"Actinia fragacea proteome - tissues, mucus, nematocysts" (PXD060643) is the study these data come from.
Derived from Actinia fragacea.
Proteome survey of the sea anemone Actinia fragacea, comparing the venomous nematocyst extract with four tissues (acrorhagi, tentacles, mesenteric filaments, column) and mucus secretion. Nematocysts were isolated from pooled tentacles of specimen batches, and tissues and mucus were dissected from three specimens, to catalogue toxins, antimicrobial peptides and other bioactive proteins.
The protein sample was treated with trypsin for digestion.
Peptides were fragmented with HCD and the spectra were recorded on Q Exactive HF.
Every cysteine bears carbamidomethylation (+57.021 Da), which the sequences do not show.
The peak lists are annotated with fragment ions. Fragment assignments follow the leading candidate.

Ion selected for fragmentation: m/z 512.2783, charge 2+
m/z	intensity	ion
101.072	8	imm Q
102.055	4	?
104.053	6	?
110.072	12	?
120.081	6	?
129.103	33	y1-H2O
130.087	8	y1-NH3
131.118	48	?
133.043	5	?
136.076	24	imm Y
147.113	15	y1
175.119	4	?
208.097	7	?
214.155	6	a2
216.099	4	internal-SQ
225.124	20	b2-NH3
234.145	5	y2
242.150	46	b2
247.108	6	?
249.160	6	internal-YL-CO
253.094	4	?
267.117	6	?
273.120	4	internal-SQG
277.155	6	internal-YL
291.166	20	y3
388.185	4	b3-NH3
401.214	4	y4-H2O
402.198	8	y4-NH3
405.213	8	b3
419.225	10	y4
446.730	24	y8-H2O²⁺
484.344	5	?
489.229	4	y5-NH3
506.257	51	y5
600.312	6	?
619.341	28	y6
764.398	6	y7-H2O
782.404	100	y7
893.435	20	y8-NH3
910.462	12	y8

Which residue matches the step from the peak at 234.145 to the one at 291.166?
Peak-to-peak difference 57.021; matches glycine (G), residue mass 57.021.

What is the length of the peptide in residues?
The peptide is 9 residues long.

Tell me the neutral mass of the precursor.
1022.542 Da = 2 × (m/z − 1.00728).

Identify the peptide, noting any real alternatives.
- IQYLSQGSK, 99%

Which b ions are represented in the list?
b2 and b3.

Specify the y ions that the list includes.
y1, y2, y3, y4, y5, y6, y7 and y8.

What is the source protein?
Extended synaptotagmin-2-A-like isoform X1 (LOC116301742, A0A6P8IIN0, Actinia tenebrosa), residues 648 to 656.